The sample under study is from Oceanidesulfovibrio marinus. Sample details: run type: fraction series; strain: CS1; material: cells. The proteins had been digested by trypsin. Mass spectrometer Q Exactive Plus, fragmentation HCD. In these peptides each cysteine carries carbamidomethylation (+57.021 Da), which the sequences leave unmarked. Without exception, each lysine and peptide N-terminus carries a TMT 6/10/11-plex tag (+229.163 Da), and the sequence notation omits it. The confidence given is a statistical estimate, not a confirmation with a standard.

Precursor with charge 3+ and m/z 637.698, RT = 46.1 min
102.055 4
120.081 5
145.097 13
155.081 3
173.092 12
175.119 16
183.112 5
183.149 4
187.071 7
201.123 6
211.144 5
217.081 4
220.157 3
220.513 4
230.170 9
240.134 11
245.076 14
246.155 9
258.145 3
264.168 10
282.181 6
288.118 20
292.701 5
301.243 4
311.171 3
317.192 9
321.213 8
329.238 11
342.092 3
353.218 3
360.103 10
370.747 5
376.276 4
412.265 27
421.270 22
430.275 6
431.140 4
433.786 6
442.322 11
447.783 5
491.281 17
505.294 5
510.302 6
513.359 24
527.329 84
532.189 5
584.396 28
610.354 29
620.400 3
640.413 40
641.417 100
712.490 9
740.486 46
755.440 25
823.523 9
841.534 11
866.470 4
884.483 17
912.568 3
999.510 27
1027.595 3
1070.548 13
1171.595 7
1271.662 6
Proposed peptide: VLAAGVTADEDLPLAAR [99%]
PTMs: only the fixed ones
Calculated monoisotopic mass: 1910.0676 Da
Share of listed intensity explained: 85%
Bond coverage: 16 of 16
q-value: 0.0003
Fragment annotation:
| m/z | ion |
|---|---|
| 102.055 | imm(E) |
| 145.097 | int TA-CO |
| 155.081 | int TA-H2O |
| 173.092 | int TA |
| 175.119 | y1 |
| 183.112 | int VT-H2O |
| 183.149 | int LP-CO |
| 187.071 | int AD |
| 201.123 | int VT |
| 211.144 | int LP |
| 217.081 | int DE-CO |
| 230.170 | whole tag |
| 240.134 | int GVT-H2O |
| 245.076 | int DE |
| 246.155 | y2 |
| 258.145 | int GVT |
| 264.168 | y5²⁺ |
| 282.181 | int PLA |
| 288.118 | int TAD |
| 301.243 | a1 |
| 317.192 | y3 |
| 329.238 | b1 |
| 342.092 | int DED-H2O |
| 353.218 | int PLAA |
| 360.103 | int DED |
| 412.265 | y4-H2O |
| 430.275 | y4 |
| 431.140 | int ADED |
| 442.322 | b2 |
| 510.302 | y5-NH3 |
| 513.359 | b3 |
| 527.329 | y5 |
| 584.396 | b4 |
| 640.413 | y6 |
| 641.417 | b5 |
| 712.490 | a6 |
| 740.486 | b6 |
| 755.440 | y7 |
| 823.523 | b7-H2O |
| 841.534 | b7 |
| 866.470 | y8-H2O |
| 884.483 | y8 |
| 912.568 | b8 |
| 999.510 | y9 |
| 1027.595 | b9 |
| 1070.548 | y10 |
| 1171.595 | y11 |
| 1271.662 | b11 |